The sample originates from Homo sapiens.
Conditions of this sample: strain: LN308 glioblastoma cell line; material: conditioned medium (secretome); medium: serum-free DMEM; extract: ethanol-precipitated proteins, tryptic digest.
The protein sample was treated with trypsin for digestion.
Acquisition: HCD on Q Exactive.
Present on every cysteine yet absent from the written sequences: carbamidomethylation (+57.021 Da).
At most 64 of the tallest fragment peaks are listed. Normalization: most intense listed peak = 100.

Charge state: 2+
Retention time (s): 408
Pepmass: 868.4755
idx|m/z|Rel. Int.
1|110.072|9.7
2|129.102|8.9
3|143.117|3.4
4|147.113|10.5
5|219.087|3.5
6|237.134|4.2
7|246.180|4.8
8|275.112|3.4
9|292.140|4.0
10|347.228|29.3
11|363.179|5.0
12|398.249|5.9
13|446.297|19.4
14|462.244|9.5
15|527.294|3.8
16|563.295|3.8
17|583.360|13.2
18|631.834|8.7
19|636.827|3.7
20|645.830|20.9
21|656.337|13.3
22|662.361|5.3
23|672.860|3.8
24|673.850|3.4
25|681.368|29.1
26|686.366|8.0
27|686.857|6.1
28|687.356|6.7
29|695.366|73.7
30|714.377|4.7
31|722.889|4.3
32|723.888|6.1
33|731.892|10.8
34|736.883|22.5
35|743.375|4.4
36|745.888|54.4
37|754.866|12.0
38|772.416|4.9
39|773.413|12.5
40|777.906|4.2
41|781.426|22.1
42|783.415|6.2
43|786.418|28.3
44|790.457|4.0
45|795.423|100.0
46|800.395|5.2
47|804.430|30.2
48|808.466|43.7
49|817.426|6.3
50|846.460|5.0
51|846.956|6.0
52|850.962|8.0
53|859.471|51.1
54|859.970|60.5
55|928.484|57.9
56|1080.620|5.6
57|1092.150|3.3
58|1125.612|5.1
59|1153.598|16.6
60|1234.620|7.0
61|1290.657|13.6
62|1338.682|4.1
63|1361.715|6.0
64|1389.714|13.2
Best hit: AVAREESGKPGAHVTVK
Confidence: confident
Modifications: none
Cleavages seen: 12 of 16
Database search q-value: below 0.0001
Protein: Heterogeneous nuclear ribonucleoproteins A2/B1 (HNRNPA2B1, P22626)
Protein positions: 96-112
Protein's organism: Homo sapiens
Neutral mass: 1734.936 Da
Residues whose order the peaks leave open: A1-V2, A3-R4, P10-A12
Assignments: 795.423 is b16++, 695.366 is b14++, 859.970 is parent-NH3++, 928.484 is b9+, 745.888 is b15++, 859.471 is parent-H2O++, 808.466 is y8+, 347.228 is y3+, 786.418 is b16-H2O++, 736.883 is b15-H2O++, 645.830 is b13++, 446.297 is y4+, 1153.598 is b12+, 1290.657 is b13+, 656.337 is b6+, 1389.714 is b14+, 583.360 is y5+, 147.113 is y1+, 110.072 is immonium H, 462.244 is int PGAHV, 129.102 is y1-H2O+, 686.366 is b14-H2O++, 687.356 is b14-NH3++ 13C, 783.415 is y15++, 686.857 is b14-NH3++, 398.249 is b4+, 1080.620 is y11+, 800.395 is b8+, 363.179 is int PGAH, 246.180 is y2+, 743.375 is b7+, 237.134 is int HV, 790.457 is y8-H2O+, 527.294 is b5+, 563.295 is int PGAHVT, 636.827 is b13-H2O++, 143.117 is a2+